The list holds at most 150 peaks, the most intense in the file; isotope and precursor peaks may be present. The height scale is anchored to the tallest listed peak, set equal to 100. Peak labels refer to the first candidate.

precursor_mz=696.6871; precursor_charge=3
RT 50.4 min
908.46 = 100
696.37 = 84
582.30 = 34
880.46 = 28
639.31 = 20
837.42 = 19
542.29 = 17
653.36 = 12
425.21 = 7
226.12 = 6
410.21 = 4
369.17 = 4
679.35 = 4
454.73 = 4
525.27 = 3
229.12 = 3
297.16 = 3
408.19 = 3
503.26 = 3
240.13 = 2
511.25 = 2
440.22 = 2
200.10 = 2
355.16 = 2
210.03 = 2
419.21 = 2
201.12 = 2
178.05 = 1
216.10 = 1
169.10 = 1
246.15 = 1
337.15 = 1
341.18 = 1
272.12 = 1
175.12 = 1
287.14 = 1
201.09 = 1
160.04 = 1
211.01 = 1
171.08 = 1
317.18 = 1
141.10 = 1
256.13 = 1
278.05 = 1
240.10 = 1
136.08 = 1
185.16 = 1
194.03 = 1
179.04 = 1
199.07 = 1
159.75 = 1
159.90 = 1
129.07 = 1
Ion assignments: 246.15 -> y2 +QV, 317.18 -> y3 +A, 542.29 -> y5 +PQ, 582.30 -> b6, 679.35 -> b7 +P, 837.42 -> b9 +TG, 419.21 -> b9++, 908.46 -> b10 +A, 454.73 -> b10++, 503.26 -> b11++ +P, 229.12 -> y2-NH3, 525.27 -> y5-NH3, 410.21 -> b9-H2O++, 880.46 -> a10, 129.07 -> int(GA), 141.10 -> int(PA-CO), 169.10 -> int(PA), 200.10 -> int(AQ), 201.09 -> int(AE), 226.12 -> int(QP), 240.13 -> int(PAA), 256.13 -> int(PTG), 272.12 -> int(AAE), 297.16 -> int(AQP), 355.16 -> int(PAAD), 369.17 -> int(PAAE), 425.21 -> int(AQPQ), 440.22 -> int(PAAEA), 511.25 -> int(PAAEAA)
Leading candidate: ARPAADPTGAPAAEAAQPQAQV (0.90)
Modifications: none; Molecular formula: C88H142N28O31; Theoretical neutral mass: 2087.0396 Da; Precursor error: -0.1 ppm; Explained intensity: 66%; Cleavages seen: 8 of 21; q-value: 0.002; From protein: Perilipin-4 (PLIN4, Q96Q06); Residues: 45-66; Stretches of unproven order: A1-D6, T8-G9, A12-Q17, P18-Q19, Q21-V22

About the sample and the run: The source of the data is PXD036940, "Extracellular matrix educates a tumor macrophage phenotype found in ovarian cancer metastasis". The sample material stems from Homo sapiens. Enzymatic digestion was performed using trypsin. MS used: Q Exactive.